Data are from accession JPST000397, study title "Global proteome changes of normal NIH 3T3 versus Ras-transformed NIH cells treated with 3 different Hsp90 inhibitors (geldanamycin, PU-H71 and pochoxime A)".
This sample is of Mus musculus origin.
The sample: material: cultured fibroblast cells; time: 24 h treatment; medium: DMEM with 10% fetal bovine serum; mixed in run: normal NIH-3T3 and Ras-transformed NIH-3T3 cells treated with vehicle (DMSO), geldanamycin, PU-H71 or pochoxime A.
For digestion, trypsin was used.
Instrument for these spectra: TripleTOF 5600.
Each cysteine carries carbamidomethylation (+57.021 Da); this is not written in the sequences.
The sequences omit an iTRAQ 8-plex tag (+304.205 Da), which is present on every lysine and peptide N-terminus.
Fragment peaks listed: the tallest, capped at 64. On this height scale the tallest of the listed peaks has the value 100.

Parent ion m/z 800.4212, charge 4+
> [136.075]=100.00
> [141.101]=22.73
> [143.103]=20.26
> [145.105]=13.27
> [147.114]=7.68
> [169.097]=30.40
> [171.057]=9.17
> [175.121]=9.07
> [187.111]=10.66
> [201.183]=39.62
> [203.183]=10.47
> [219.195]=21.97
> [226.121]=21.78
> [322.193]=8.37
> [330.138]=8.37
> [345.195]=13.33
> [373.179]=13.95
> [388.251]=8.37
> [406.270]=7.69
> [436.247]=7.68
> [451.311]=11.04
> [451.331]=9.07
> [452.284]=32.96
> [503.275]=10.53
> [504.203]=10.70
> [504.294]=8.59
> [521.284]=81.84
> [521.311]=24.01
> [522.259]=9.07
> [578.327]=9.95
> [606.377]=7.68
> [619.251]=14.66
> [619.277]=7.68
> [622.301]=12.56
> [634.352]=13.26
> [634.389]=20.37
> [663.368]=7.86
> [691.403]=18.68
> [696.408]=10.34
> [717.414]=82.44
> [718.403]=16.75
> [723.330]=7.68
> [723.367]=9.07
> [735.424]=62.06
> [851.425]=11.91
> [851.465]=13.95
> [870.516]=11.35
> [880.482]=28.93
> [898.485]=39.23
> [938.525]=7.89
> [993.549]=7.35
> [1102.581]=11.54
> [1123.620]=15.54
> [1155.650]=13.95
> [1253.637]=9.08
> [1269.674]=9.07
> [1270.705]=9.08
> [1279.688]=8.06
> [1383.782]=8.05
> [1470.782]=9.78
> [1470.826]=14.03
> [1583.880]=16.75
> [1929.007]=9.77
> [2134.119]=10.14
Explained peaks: 136.075 imm Y, 141.101 int(PA-CO), 169.097 int(PA), 175.121 y1, 226.121 int(PAG), 322.193 y2, 406.270 b1, 503.275 b2-H2O, 521.284 b2, 578.327 y7 2+, 606.377 a3, 622.301 y5, 717.414 b4-H2O, 723.330 y6, 735.424 b4, 880.482 b5-H2O, 898.485 b5, 1102.581 y17 2+, 1123.620 b8, 1155.650 y7, 1253.637 y8-NH3, 1383.782 y9, 1470.782 y10, 1583.880 y11, 1929.007 b15
Top candidate: TDITYPAGFMDVISIDKTGENFR
Posterior probability: 99%
Precursor mass error: +0.9 ppm
Backbone bonds with an ion: 15 of 22
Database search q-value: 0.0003
Neutral mass: 3197.656 Da